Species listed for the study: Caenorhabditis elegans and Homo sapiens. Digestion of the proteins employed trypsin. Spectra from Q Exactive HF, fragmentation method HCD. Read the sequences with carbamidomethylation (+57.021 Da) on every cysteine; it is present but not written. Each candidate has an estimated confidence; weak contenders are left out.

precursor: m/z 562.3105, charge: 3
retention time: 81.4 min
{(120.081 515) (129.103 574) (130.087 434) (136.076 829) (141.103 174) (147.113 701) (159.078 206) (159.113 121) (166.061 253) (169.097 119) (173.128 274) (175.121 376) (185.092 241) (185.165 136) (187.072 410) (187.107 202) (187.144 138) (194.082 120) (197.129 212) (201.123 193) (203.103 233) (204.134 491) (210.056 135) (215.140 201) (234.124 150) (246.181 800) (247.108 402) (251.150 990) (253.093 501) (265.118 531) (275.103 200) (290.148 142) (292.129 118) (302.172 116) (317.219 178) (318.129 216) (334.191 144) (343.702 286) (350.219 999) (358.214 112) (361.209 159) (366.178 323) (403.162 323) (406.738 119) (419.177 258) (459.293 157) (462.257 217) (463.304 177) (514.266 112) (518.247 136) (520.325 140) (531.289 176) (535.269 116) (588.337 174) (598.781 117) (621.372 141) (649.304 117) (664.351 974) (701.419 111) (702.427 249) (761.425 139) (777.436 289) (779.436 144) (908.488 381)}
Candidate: IHVIGTTGEITTTDVK 99%
Modifications: none; Chemical formula: C73H125N19O26; Share of listed intensity explained: 42%; Cleavages seen: 12 of 15; From protein: Phosphatidylinositol glycan, class T (pigt-1, Q19518); Protein positions: 265-280; Protein's organism: Caenorhabditis elegans; Neutral mass: 1683.910 Da
Fragment annotation: b3+ at 350.219; b2+ at 251.150; y6+ at 664.351; y2+ at 246.181; y1+ at 147.113; y1-H2O+ at 129.103; y1-NH3+ at 130.087; b9+ at 908.488; y7+ at 777.436; int. TTTD at 419.177; y4+ at 462.257; int. TTD at 318.129; b4+ at 463.304; y3+ at 361.209; b8+ at 779.436; b6+ at 621.372; b5+ at 520.325; b8-H2O+ at 761.425